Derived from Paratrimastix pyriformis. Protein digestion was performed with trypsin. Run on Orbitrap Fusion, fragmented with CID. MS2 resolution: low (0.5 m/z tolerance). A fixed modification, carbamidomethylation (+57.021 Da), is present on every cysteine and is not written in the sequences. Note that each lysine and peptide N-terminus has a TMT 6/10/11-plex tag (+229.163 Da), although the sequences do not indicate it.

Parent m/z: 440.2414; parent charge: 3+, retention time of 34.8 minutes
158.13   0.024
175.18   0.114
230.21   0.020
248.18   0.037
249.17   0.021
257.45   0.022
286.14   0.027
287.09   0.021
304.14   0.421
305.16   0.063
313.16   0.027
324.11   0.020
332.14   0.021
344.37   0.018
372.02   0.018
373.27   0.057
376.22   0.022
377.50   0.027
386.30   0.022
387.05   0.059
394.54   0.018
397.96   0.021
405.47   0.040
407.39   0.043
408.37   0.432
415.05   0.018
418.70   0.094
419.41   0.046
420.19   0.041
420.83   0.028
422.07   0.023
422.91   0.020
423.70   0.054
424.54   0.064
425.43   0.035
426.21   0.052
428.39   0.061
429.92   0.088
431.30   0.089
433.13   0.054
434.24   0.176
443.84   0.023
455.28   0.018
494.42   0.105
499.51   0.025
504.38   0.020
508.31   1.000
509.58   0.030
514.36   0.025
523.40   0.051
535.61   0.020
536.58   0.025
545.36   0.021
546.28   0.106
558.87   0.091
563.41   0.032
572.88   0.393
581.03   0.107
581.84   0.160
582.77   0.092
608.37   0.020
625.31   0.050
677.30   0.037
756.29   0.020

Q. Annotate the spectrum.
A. y1 +R = 175.18 | y2 +E = 304.14 | y3 +E = 433.13 | y4 +L = 546.28 | y5 +M = 677.30 | b1 +R = 386.30 | b2 +Q = 514.36 | b5^2 +QML = 443.84 | b6^2 +E = 508.31 | b7^2 +E = 572.88 | y2-H2O = 286.14 | p-H2O^3 = 434.24

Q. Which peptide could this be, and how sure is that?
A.
- RQQMLEER (prob. 99%)

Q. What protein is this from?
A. Microtubule-associated protein (PAPYR_7982, A0ABQ8UH79), residues 83 to 90.

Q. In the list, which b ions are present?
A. b1, b2, b5, b6 and b7.